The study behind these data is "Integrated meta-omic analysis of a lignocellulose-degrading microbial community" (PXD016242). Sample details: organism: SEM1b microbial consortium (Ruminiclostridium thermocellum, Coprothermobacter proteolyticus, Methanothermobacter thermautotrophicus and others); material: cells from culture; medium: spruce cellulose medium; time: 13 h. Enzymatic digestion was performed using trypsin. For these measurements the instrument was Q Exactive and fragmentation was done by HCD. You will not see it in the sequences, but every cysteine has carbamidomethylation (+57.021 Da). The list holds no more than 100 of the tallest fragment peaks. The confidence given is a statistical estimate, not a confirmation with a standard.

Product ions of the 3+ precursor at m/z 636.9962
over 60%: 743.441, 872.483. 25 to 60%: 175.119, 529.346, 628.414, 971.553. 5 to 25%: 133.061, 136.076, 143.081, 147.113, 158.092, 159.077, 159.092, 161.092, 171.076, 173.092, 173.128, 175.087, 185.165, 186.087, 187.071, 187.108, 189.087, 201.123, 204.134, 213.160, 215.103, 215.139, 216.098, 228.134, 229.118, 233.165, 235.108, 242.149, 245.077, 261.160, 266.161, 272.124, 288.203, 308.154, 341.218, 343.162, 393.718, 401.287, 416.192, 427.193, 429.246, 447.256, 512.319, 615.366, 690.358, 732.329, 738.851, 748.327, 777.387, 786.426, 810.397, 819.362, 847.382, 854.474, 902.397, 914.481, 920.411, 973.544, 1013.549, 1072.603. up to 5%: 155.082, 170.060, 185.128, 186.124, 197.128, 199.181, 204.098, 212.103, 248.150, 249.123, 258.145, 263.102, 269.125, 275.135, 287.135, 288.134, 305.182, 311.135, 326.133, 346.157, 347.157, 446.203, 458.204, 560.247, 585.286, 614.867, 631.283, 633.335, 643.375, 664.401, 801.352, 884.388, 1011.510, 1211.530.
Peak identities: 175.12 y1 +R | 288.20 y2 +I | 401.29 y3 +L | 529.35 y4 +Q | 628.41 y5 +V | 743.44 y6 +D | 872.48 y7 +E | 971.55 y8 +V | 1072.60 y9 +T | 189.09 b2 +TS | 347.16 b4 +TG | 158.09 y1-NH3 | 512.32 y4-NH3 | 854.47 y7-H2O | 171.08 b2-H2O | 272.12 b3-H2O | 748.33 b9-H2O | 819.36 b10-H2O | 920.41 b11-H2O | 161.09 a2 | 155.08 int(AT-H2O) | 159.08 int(TG) | 173.09 int(AT) | 173.13 int(TV-CO) | 186.09 int(GGA) | 187.11 int(DV-CO) | 201.12 int(TV) | 215.10 int(DV) | 216.10 int(GTG) | 228.13 int(VQ) | 229.12 int(VE) | 242.15 int(QL) | 245.08 int(ED) | 287.14 int(TGGA) | 341.22 int(VQL) | 343.16 int(DVQ)
Peptide candidates:
1) TSTGFGTGGATVEDVQLIR (high)
Molecular formula: C81H133N23O30
Theoretical neutral mass: 1907.9589 Da
Bonds covered: 11 of 18
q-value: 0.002
Source protein: Deoxyribose-phosphate aldolase (deoC, B5Y7V3)
Taxon: Coprothermobacter proteolyticus
Residues whose order the peaks leave open: T1-S2, T3-G4, F5-A10